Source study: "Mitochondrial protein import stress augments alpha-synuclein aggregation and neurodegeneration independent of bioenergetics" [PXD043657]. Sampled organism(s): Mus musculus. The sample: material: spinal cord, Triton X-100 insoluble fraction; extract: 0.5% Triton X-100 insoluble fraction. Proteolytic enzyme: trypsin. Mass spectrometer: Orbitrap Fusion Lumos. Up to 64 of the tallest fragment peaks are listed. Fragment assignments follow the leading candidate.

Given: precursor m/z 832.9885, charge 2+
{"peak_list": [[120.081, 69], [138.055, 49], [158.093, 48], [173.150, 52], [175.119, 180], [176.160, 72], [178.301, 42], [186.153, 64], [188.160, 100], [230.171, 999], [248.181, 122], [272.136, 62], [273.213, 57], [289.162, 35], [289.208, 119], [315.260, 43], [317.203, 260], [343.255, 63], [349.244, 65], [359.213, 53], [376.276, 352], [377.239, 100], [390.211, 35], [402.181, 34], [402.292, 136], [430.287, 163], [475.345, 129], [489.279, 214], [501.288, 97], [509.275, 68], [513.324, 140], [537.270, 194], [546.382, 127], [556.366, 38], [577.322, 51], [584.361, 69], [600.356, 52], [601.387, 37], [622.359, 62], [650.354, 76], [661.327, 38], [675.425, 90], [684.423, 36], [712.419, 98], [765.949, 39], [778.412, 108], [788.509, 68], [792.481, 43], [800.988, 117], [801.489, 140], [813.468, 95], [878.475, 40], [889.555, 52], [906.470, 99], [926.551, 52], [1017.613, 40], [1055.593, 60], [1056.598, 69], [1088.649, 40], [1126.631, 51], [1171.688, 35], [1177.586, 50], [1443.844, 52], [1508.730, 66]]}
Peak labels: 230.171: whole tag | 289.208: a1 | 317.203: b1 | 376.276: y1 | 402.292: a2 | 430.287: b2 | 475.345: y2 | 513.324: b3-CH4SO | 546.382: y3 | 577.322: b3 | 584.361: b4-CH4SO | 675.425: y4 | 712.419: b5-CH4SO | 788.509: y5 | 800.988: p-CH4SO++ | 801.489: p-CH4SO++ iso1 | 813.468: b6-CH4SO | 889.555: y6 | 926.551: b7-CH4SO | 1017.613: y7 | 1055.593: b8-CH4SO | 1056.598: b8-CH4SO iso1 | 1088.649: y8 | 1126.631: b9-CH4SO | 1171.688: y9-CH4SO
Ranked matches: {"[+229.1629]-SLM[+15.9949]AQTLEAVK[+229.1629]": 0.99}
Modifications: a TMT 6/10/11-plex tag on the N-terminus, oxidation on M3 and a TMT 6/10/11-plex tag on K11 | Formula: C67[13C]8H131N15[15N]2O22S | Calculated monoisotopic mass: 1663.9584 Da | Precursor error: +2.4 ppm | Intensity explained: 56% | Bond coverage: 10 of 10 | Taxon: Mus musculus | Precursor neutral mass: 1663.962 Da | Order not shown by the fragments: none